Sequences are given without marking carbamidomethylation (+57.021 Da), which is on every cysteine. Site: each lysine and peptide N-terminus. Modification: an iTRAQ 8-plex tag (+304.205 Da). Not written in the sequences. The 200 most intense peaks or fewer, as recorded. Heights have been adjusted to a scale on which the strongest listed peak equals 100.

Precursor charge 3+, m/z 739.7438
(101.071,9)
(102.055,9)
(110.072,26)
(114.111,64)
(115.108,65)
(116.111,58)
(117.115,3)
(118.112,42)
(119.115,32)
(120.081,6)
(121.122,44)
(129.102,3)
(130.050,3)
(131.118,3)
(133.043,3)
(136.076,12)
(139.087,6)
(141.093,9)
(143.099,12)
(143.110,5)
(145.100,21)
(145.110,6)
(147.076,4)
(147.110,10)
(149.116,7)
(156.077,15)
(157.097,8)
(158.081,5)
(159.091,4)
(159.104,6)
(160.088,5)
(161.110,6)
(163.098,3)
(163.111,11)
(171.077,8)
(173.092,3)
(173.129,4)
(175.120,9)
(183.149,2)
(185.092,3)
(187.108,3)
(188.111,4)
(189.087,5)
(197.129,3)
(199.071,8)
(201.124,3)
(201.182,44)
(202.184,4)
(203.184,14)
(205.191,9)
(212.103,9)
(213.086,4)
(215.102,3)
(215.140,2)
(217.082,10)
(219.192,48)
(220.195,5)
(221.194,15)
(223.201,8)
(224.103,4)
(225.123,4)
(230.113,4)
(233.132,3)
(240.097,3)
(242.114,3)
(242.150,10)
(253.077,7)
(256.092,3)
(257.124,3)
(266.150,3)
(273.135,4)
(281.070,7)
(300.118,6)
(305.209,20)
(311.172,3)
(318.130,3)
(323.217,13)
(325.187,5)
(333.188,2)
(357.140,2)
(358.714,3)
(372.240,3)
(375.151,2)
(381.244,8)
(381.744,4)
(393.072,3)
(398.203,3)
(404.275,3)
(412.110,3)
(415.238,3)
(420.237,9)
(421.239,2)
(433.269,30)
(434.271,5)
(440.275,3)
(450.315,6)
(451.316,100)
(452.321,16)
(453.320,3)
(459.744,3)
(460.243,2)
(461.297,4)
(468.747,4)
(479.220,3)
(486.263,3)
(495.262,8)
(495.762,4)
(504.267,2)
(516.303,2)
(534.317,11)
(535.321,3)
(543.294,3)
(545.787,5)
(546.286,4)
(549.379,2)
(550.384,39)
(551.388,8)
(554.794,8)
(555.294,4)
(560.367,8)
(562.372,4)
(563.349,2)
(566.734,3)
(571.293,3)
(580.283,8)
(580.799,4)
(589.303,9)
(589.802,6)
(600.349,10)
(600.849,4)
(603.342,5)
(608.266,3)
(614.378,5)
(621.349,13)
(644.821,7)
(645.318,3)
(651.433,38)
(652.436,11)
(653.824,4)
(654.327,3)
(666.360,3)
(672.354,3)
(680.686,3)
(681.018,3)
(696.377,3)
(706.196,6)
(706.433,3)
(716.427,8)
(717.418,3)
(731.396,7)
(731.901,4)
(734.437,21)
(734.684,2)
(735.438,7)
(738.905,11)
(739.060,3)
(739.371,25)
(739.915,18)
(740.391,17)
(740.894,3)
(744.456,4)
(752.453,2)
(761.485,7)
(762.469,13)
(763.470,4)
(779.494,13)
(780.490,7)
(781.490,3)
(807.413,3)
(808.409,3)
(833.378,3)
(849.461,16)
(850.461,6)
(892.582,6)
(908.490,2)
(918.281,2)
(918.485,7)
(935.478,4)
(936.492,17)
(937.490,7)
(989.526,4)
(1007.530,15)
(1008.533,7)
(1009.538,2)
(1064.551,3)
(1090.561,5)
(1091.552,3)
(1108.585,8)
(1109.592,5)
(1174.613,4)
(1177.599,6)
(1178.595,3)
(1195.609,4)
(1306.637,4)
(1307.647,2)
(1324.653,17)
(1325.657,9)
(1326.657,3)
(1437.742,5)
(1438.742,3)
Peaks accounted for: [(101.071, "imm Q"), (102.055, "imm E"), (114.111, "tag reporter"), (115.108, "tag reporter"), (116.111, "tag reporter"), (117.115, "tag reporter"), (118.112, "tag reporter"), (119.115, "tag reporter"), (121.122, "tag reporter"), (171.077, "internal-TS-H2O"), (173.092, "internal-AT"), (173.129, "internal-SL-CO"), (189.087, "internal-TS"), (199.071, "internal-SE-H2O"), (201.124, "internal-SL"), (212.103, "internal-QT-H2O"), (217.082, "internal-SE"), (230.113, "internal-QT"), (242.150, "internal-LQ"), (300.118, "internal-TSE-H2O"), (318.130, "internal-TSE"), (375.151, "internal-N(+0.98)SAT"), (381.244, "y4-H2O++"), (381.744, "y4-H2O++ isotope"), (433.269, "b1"), (434.271, "b1 isotope"), (451.316, "y1"), (452.321, "y1 isotope"), (453.320, "y1 2nd isotope"), (516.303, "b2-H2O"), (534.317, "b2"), (535.321, "b2 isotope"), (550.384, "y2"), (551.388, "y2 isotope"), (603.342, "b3-H2O"), (621.349, "b3"), (651.433, "y3"), (652.436, "y3 isotope"), (716.427, "b4-H2O"), (717.418, "b4-NH3"), (734.437, "b4"), (735.438, "b4 isotope"), (761.485, "y4-H2O"), (762.469, "y4-NH3"), (763.470, "y4-NH3 isotope"), (779.494, "y4"), (780.490, "y4 isotope"), (781.490, "y4 2nd isotope"), (849.461, "b5"), (850.461, "b5 isotope"), (892.582, "y5"), (918.485, "b6-H2O"), (936.492, "b6"), (937.490, "b6 isotope"), (989.526, "b7-H2O"), (1007.530, "b7"), (1008.533, "b7 isotope"), (1009.538, "b7 2nd isotope"), (1090.561, "b8-H2O"), (1108.585, "b8"), (1109.592, "b8 isotope"), (1177.599, "b9-H2O"), (1178.595, "b9-H2O isotope"), (1195.609, "b9"), (1306.637, "b10-H2O"), (1307.647, "b10-H2O isotope"), (1324.653, "b10"), (1325.657, "b10 isotope"), (1326.657, "b10 2nd isotope"), (1437.742, "b11"), (1438.742, "b11 isotope")]
Best match: QTSLN(+0.98)SATSELQTVK via the M+1 peak
Estimated probability: 0.90
PTMs: deamidation on N5
Elemental formula: C80[13C]14H162N24[15N]2O34
Share of listed intensity explained: 54%
Protein match: Kinesin-like protein (C7M84_001927, A0A423TSE4)
Position in protein: 526-540
Taxon: Penaeus vannamei

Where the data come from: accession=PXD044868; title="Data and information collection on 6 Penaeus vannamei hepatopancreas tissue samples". organism=Penaeus vannamei. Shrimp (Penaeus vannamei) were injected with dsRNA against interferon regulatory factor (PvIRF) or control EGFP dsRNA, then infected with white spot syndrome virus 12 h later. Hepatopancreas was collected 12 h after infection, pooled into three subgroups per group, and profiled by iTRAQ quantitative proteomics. Digest: trypsin. Measurements were performed with Q Exactive HF as the instrument.